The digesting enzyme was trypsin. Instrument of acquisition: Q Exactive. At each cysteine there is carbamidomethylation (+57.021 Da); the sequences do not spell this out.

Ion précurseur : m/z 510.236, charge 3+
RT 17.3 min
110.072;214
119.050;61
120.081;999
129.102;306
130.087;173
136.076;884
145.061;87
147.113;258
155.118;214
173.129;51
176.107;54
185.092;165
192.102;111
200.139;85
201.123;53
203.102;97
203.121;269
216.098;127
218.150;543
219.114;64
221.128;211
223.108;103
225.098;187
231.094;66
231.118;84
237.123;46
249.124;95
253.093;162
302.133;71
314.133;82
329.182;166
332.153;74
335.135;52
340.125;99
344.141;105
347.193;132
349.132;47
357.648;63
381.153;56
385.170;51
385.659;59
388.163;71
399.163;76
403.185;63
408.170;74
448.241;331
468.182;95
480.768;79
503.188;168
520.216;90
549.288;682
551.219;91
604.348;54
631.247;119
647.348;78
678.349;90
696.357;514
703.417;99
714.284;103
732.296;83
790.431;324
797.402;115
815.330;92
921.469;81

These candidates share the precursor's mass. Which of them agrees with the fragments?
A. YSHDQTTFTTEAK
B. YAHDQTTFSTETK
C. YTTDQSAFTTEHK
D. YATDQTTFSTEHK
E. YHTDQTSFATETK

Answer: A
Totals of matched b and y ions: 11 for A, 1 for B, 1 for C, 1 for D and 3 for E.

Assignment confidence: almost certain, 99%
Peak annotations: 120.081 -> imm F | 136.076 -> imm Y | 549.288 -> y5 | 218.150 -> y2 | 696.357 -> y6 | 448.241 -> y4 | 129.102 -> y1-H2O | 147.113 -> y1 | 110.072 -> imm H | 221.128 -> internal-TF-CO | 225.098 -> internal-SH | 130.087 -> y1-NH3 | 503.188 -> b4 | 329.182 -> y3-H2O | 185.092 -> internal-TT-H2O | 253.093 -> internal-HD | 347.193 -> y3 | 631.247 -> b5 | 797.402 -> y7 | 714.284 -> b6-H2O | 223.108 -> a2 | 340.125 -> internal-SHD | 203.102 -> internal-TT | 249.124 -> internal-TF | 468.182 -> internal-SHDQ | 815.330 -> b7-H2O | 678.349 -> y6-H2O | 200.139 -> y2-H2O | 732.296 -> b6 | 408.170 -> b7-H2O²⁺ | 302.133 -> internal-TEA | 388.163 -> b3 | 357.648 -> b6-H2O²⁺ | 403.185 -> internal-TTEA | 381.153 -> internal-HDQ | 201.123 -> y2-NH3